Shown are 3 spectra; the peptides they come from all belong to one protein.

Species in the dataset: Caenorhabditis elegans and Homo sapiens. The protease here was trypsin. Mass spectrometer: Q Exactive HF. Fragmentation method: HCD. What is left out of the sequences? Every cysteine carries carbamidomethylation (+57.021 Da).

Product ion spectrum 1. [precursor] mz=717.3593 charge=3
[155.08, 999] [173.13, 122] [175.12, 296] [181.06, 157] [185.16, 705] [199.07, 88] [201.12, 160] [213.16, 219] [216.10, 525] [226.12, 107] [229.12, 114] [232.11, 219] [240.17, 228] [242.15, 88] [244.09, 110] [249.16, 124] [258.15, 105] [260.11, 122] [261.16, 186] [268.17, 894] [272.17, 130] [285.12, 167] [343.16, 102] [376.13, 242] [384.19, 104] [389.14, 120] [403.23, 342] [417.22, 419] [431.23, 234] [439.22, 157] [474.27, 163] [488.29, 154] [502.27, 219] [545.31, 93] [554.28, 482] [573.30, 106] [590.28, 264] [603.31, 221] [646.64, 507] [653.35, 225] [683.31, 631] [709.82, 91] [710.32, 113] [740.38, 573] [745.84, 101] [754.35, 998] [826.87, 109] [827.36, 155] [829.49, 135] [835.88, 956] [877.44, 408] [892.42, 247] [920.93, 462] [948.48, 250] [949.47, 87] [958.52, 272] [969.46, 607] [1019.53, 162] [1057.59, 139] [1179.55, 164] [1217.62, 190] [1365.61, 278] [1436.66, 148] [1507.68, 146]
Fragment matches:
* 155.08 = internal PG
* 754.35 = y15++
* 835.88 = y16++
* 268.17 = internal IPG
* 185.16 = a2
* 683.31 = y13++
* 969.46 = y19++
* 740.38 = y7
* 646.64 = y19+++
* 554.28 = y5
* 920.93 = y18++
* 417.22 = y4
* 877.44 = y8
* 175.12 = y1
* 1365.61 = y13
* 590.28 = y11++
* 948.48 = y9
* 892.42 = y17++
* 431.23 = internal PGLY
* 653.35 = y6
* 502.27 = internal PGLYA
* 213.16 = b2
* 1179.55 = y11
* 439.22 = y8++
* 827.36 = y16-NH3++
* 1507.68 = y15
* 710.32 = y14-H2O++ iso1
* 826.87 = y16-H2O++
* 573.30 = internal PGLYAA
* 709.82 = y14-H2O++
Sequence: VIPGLYAAGECAAHSVHGANR, very high

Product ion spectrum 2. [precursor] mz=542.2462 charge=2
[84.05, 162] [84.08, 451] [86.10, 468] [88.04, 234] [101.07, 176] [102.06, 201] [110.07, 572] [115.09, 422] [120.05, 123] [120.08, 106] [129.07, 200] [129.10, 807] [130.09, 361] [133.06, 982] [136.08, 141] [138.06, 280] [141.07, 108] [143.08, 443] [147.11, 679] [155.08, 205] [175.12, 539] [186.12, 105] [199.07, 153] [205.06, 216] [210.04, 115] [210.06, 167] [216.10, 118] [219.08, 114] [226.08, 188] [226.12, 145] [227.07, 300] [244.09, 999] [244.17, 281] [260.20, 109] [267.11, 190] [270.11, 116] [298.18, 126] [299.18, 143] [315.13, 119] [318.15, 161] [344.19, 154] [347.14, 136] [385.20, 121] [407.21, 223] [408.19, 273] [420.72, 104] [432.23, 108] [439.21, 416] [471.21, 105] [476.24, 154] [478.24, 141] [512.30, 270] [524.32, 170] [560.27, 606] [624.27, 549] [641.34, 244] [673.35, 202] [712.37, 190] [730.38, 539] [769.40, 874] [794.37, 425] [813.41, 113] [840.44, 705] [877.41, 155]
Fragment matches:
* 129.10 = y1-H2O
* 147.11 = y1
* 560.27 = y6-CH4SO
* 624.27 = y6
* 730.38 = y8-CH4SO
* 86.10 = imm L/I
* 84.08 = imm K-NH3
* 143.08 = b2
* 794.37 = y8
* 115.09 = a2
* 439.21 = y9-CH4SO++
* 130.09 = y1-NH3
* 408.19 = y4
* 673.35 = y7-CH4SO
* 102.06 = imm E
* 84.05 = imm E-H2O
* 318.15 = internal M[Oxidation]GL
* 877.41 = y9-CH4SO
* 344.19 = y4-CH4SO
* 226.12 = b3-CH4SO
* 347.14 = b4
* 471.21 = y9++
Sequence: AAM[Oxidation]GLSEGGM[Oxidation]K, very high
Likely interfering peptide: DQAGAESHLR (2+, m/z 542.26): y1 175.12, b2 244.09, b3 315.13, y4 512.30, y5 641.34, y6 712.37, y7 769.40, y8 840.44

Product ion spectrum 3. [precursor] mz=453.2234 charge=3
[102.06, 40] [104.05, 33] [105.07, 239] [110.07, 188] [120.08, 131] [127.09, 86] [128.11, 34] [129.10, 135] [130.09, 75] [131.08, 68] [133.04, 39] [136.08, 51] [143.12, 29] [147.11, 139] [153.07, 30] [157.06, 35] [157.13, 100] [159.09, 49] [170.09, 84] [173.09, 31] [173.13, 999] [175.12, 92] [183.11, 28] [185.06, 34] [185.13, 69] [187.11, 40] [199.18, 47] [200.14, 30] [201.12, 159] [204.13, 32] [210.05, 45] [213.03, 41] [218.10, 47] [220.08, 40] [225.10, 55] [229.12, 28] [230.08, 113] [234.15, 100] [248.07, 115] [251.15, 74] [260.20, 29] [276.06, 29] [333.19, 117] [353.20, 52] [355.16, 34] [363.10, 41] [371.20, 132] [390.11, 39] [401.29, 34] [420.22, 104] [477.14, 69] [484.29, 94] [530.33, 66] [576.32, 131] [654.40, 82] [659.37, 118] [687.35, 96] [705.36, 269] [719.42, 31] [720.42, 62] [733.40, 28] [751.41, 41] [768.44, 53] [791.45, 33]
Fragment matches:
* 110.07 = imm H
* 147.11 = y1
* 129.10 = y1-H2O
* 371.20 = y3
* 248.07 = b2
* 234.15 = y2
* 484.29 = y4
* 654.40 = y6
* 130.09 = y1-NH3
* 477.14 = b4
* 768.44 = y7
* 353.20 = y3-H2O
* 751.41 = y7-NH3
* 363.10 = b3
* 220.08 = a2
* 390.11 = internal CDN
* 133.04 = imm C(cam)
Sequence: SCDNLNGLLHSK, very high

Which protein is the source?
Succinate dehydrogenase [ubiquinone] flavoprotein subunit, mitochondrial (sdha-2, O44954, Caenorhabditis elegans).

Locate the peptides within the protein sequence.
AAMGLSEGGMK (50-60), VIPGLYAAGECAAHSVHGANR (406-426), SCDNLNGLLHSK (467-478).

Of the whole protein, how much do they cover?
Residues covered: 44; residues in the protein: 640; coverage: 7%.